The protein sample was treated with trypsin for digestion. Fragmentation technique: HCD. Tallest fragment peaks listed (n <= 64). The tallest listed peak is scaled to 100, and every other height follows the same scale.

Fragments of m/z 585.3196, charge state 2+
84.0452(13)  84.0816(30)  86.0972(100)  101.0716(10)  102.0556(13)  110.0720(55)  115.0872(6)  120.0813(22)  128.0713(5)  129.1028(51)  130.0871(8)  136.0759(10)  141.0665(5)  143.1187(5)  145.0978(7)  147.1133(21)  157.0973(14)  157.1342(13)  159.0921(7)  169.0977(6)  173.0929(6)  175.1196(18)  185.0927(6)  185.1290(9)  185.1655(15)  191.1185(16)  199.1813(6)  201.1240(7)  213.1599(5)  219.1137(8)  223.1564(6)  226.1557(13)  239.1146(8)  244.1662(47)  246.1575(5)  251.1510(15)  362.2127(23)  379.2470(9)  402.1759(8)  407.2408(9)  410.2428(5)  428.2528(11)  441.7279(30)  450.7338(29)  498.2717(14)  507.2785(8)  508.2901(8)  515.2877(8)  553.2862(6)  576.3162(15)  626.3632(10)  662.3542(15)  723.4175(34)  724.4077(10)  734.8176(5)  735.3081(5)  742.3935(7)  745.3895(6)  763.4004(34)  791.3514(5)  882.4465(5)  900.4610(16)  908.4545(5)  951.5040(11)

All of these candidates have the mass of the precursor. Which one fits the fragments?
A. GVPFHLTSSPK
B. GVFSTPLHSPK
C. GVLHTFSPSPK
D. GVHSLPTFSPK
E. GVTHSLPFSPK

C
Compare the matched b and y ions: 4 for A, 4 for B, 13 for C, 4 for D and 4 for E.

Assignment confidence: 0.99
Identified fragments: 84.08 (imm K-NH3), 86.10 (imm L/I), 110.07 (imm H), 120.08 (imm F), 129.10 (a2+), 130.09 (y1-NH3+), 147.11 (y1+), 157.10 (b2+), 185.09 (int(SP)), 185.17 (int(VL-CO)), 213.16 (int(VL)), 223.16 (int(LH-CO)), 226.16 (y2-H2O+), 239.11 (int(HT)), 244.17 (y2+), 251.15 (int(LH)), 379.25 (a4+), 407.24 (b4+), 410.24 (y4-H2O+), 428.25 (y4+), 441.73 (y8-H2O++), 450.73 (y8++), 498.27 (y9-H2O++), 507.28 (y9++), 508.29 (b5+), 515.29 (y5+), 576.32 (prec-H2O++), 662.35 (y6+), 742.39 (b7+), 745.39 (y7-H2O+), 763.40 (y7+), 882.45 (y8-H2O+), 900.46 (y8+)